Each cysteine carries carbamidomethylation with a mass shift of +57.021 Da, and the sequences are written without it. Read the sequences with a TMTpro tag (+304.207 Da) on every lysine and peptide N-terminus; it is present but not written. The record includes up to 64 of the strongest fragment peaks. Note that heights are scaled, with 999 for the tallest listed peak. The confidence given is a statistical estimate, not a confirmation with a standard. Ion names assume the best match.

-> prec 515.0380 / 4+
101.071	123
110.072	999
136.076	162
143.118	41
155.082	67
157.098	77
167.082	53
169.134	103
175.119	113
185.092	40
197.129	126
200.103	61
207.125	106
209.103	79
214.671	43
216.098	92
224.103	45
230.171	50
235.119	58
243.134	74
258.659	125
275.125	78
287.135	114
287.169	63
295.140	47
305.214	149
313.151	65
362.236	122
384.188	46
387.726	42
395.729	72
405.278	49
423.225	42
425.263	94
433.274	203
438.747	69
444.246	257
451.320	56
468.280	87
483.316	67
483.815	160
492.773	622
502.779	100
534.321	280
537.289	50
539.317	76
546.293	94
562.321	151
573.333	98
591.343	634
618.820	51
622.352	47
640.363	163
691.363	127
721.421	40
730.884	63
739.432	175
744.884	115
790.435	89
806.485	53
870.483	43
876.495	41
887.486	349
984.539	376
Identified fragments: 175.119 is y1 | 425.263 is y3 | 562.321 is y4 | 691.363 is y5 | 790.435 is y6 | 887.486 is y7 | 444.246 is y7(2+) | 984.539 is y8 | 492.773 is y8(2+) | 362.236 is b1 | 433.274 is b2 | 534.321 is b3 | 591.343 is b4 | 573.333 is b4-18 | 405.278 is a2 | 155.082 is int GP | 157.098 is int PS-28 | 167.082 is int PS-18 | 169.134 is int VP-28 | 185.092 is int PS | 197.129 is int VP | 200.103 is int QA | 216.098 is int SQ | 275.125 is int HH | 287.135 is int SQA | 295.140 is int PSQ-18 | 313.151 is int PSQ | 384.188 is int PSQA | 423.225 is int PPVE | 101.071 is immonium Q | 110.072 is immonium H | 305.214 is cleaved tag
ID: GATGPSQAVPPVEHHLR
Confidence: secure
Chemical formula: C84[13C]7H146N26[15N]2O26; Precursor error: +4.4 ppm; Explained intensity: 70%; Measured neutral mass: 2056.123 Da

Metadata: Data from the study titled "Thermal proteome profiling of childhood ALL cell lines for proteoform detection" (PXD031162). The specimen is from Homo sapiens. Sample conditions: material: cells; health: childhood B cell precursor acute lymphoblastic leukemia; extract: soluble protein after heat treatment; fraction: 55. Proteins were cut into peptides with trypsin. For these measurements the instrument was Q Exactive HF and fragmentation was done by HCD.